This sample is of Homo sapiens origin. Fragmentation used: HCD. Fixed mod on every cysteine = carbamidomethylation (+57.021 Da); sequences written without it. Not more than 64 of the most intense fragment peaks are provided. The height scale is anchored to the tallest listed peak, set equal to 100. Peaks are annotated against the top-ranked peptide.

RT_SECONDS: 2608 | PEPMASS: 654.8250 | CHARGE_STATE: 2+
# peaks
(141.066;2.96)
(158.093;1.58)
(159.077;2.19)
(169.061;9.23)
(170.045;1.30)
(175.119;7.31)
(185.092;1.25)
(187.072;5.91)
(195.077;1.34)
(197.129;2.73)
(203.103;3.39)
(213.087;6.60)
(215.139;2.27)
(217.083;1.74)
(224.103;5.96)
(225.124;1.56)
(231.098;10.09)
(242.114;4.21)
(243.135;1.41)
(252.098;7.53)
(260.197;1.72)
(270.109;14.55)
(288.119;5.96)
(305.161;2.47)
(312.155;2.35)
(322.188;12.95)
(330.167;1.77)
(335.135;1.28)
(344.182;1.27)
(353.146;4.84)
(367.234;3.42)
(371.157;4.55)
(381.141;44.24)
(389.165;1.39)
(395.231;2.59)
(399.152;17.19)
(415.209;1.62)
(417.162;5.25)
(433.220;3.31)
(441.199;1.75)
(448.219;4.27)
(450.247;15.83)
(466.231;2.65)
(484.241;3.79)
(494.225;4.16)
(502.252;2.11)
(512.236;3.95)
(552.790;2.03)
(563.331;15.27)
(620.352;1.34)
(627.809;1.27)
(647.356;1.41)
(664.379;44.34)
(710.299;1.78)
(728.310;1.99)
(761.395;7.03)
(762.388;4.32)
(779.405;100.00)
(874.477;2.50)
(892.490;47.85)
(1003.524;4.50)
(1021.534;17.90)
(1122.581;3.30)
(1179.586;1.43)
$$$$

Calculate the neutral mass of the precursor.
M = (m/z − 1.00728) × 2 = 1307.635 Da.

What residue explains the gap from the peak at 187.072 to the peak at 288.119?
The peaks are 101.047 apart, matching threonine (T) with residue mass 101.048.

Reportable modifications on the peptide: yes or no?
No.

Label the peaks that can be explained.
175.119,y1
322.188,y2
450.247,y3
563.331,y4
664.379,y5
779.405,y6
892.490,y7
1021.534,y8
1122.581,y9
187.072,b2
288.119,b3
417.162,b4
158.093,y1-NH3
305.161,y2-NH3
433.220,y3-NH3
647.356,y5-NH3
761.395,y6-H2O
874.477,y7-H2O
1003.524,y8-H2O
552.790,y9-H2O++
169.061,b2-H2O
270.109,b3-H2O
399.152,b4-H2O
512.236,b5-H2O
728.310,b7-H2O
159.077,a2
389.165,a4
197.129,TL-H2O internal
203.103,TE-CO internal
213.087,TE-H2O internal
215.139,TL internal
217.083,DT internal
225.124,EI-H2O internal
231.098,TE internal
243.135,EI internal
312.155,IDT-H2O internal
330.167,IDT internal
344.182,TEI internal

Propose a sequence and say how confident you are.
- EGTEIDTLQFR (very high)

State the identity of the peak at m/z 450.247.
m/z 450.247 is y3: the last 3 residues (QFR), charge 1+.

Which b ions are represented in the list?
b2, b3 and b4.